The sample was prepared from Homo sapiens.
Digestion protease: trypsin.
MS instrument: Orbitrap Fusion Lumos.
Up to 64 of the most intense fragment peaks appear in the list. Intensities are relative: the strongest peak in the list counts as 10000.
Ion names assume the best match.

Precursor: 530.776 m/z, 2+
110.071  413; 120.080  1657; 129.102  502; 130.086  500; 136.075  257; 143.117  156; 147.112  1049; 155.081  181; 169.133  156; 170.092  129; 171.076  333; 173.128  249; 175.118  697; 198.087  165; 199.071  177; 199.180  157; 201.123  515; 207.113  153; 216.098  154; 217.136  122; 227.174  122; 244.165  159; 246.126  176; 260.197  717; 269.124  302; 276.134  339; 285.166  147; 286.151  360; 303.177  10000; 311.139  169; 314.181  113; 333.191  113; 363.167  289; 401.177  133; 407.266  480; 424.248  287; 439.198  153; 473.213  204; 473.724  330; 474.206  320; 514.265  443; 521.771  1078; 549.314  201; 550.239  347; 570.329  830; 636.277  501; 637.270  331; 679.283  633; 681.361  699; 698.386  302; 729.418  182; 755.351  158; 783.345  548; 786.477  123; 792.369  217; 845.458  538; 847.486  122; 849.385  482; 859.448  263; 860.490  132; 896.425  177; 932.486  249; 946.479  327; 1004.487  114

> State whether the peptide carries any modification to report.
Modifications to report: none.

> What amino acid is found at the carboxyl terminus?
That is lysine (K).

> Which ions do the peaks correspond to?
{"120.080": "F immonium", "129.102": "y1-H2O", "130.086": "y1-NH3", "136.075": "Y immonium", "147.112": "y1", "198.087": "b2-H2O", "199.071": "b2-NH3", "216.098": "b2", "260.197": "y2", "363.167": "b3", "407.266": "y3", "439.198": "FQY internal", "473.213": "b4-H2O", "521.771": "p-H2O^2+", "570.329": "y4", "636.277": "b5-H2O", "681.361": "y5-NH3", "698.386": "y5", "783.345": "b6-H2O", "845.458": "y6", "896.425": "b7-H2O", "932.486": "y7"}

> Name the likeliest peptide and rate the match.
* QSFQYFLK 99%

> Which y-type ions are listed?
y1, y2, y3, y4, y5, y6 and y7.

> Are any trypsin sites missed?
Zero missed sites.